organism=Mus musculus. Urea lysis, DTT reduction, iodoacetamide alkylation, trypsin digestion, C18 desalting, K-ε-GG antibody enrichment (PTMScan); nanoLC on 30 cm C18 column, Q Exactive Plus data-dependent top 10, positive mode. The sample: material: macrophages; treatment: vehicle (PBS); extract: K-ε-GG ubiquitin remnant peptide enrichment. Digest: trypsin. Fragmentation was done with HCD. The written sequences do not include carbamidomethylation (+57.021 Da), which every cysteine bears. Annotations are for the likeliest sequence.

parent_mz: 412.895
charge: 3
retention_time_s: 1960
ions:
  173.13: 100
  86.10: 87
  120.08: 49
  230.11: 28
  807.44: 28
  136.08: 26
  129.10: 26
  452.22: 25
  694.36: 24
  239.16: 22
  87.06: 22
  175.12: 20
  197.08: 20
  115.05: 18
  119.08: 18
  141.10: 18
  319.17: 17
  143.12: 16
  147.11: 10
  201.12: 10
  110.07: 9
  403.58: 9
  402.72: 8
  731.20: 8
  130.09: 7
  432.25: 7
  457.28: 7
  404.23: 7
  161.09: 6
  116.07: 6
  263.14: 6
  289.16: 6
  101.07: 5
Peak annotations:
175.12	y1 +R
289.16	y2 +N
452.22	y3 +Y
694.36	y4 +K(gg)
807.44	y5 +I
404.23	y5^2+
201.12	b2 +SI
173.13	a2
230.11	int TQ
86.10	immonium L/I
87.06	immonium N
101.07	immonium Q
136.08	immonium Y
Putative peptide: SITQIK(gg)YNR
P(correct): 99%
Chemical formula: C53H89N17O17
Share of listed intensity explained: 57%
Protein: Eukaryotic translation initiation factor 3 subunit I (Eif3i, Q9QZD9)
Organism: Mus musculus